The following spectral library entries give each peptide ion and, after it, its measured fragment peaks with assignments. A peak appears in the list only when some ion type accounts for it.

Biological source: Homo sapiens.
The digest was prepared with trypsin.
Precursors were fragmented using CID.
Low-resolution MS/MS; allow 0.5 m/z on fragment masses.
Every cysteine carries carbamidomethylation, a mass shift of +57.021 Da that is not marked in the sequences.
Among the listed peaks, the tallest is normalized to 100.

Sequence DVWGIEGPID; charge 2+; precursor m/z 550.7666
401.3: 16 (b3 or y4)
458.3: 10 (b4)
530.3: 100 (y5)
531.3: 37 (y5 M+1)
571.3: 66 (b5)
572.3: 17 (b5 M+1)
700.5: 18 (y7)
701.6: 9 (y7 M+1)
967.6: 16 (b9)
968.7: 10 (b9 M+1)
Match confidence: 95%